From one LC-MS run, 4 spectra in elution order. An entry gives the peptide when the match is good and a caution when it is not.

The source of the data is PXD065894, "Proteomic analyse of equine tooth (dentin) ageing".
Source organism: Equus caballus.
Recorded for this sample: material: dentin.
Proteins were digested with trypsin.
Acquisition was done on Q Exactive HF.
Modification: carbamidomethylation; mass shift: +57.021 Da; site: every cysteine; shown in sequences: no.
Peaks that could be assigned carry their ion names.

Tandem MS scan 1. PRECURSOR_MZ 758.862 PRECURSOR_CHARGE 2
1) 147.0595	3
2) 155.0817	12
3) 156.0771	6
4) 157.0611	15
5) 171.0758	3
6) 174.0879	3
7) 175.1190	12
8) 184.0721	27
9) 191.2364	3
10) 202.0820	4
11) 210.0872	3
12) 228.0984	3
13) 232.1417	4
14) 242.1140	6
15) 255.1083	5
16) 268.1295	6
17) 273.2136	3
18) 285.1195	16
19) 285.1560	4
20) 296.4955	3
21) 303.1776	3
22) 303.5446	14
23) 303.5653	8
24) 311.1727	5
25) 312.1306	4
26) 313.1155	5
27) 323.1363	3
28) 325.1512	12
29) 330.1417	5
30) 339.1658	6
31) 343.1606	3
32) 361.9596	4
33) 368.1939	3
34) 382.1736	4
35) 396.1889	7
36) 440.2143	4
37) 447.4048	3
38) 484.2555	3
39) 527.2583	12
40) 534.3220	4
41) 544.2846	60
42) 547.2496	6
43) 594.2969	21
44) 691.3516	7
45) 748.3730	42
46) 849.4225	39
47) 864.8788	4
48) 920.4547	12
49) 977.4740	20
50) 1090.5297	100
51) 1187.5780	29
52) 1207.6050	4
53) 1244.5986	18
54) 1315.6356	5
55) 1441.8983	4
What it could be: no peptide assigned

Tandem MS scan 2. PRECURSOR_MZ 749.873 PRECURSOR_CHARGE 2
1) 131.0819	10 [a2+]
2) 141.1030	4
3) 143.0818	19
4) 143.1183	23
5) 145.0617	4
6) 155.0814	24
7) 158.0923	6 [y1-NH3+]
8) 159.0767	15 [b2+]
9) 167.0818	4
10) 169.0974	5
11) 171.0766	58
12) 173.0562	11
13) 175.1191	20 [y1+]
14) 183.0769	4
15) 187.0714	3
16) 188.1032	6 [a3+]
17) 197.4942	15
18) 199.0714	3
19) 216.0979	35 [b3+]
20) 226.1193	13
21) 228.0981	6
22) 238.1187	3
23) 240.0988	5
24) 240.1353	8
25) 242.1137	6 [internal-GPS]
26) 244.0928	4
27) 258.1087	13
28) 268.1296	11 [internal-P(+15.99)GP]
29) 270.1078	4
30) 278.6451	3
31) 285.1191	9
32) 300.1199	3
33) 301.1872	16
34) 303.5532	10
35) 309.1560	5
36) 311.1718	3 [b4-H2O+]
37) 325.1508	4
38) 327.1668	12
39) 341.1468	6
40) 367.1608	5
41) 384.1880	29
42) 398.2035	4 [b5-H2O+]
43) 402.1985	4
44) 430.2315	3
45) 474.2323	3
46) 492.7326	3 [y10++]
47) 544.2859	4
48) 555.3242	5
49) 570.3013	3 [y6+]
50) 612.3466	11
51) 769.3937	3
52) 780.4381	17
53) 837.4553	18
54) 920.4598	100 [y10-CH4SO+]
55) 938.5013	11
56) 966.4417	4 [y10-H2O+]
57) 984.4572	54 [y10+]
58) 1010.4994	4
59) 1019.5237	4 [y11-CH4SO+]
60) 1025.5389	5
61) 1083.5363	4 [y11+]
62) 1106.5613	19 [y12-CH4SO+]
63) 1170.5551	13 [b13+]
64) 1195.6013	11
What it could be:
- SAGISVP(+15.99)GPM(+15.99)GPSGPR [60%]
- SAGISVP(+15.99)GP(+15.99)MGPSGPR [10%]
The site of the modification is ambiguous.

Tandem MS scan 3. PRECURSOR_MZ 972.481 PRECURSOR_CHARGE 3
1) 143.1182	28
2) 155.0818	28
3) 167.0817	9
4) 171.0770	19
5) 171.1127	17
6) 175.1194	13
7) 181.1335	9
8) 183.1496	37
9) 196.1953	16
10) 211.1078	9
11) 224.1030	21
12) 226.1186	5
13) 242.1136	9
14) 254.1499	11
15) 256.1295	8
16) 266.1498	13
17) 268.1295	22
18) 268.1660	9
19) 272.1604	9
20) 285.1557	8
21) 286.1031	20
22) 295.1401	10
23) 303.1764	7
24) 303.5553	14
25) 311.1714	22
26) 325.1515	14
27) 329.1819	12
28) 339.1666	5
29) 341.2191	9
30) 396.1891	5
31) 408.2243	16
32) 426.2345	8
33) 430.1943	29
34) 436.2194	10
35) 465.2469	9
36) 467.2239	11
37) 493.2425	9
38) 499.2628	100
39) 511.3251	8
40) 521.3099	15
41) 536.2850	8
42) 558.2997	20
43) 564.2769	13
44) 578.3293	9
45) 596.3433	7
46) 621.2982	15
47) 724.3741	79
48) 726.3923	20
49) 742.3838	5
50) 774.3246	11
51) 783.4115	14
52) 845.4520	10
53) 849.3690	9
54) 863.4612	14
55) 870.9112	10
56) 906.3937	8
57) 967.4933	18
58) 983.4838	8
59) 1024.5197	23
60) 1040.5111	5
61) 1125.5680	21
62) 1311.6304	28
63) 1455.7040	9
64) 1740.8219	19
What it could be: no confident match

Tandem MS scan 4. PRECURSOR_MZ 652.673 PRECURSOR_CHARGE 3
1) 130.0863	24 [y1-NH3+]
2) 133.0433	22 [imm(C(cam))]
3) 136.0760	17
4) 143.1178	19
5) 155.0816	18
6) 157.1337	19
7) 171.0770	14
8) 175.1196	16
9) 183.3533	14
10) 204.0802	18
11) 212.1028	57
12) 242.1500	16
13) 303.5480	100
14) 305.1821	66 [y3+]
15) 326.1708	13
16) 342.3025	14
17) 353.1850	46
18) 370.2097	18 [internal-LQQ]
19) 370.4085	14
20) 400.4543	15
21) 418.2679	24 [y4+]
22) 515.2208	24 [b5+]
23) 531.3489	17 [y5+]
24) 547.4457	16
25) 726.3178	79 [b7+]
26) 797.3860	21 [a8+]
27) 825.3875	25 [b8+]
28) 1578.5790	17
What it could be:
- GRDQ(+0.98)GPNVCALQQILGTK [75%]
- GRDQGPN(+0.98)VCALQQILGTK [10%]
The site of the modification is ambiguous.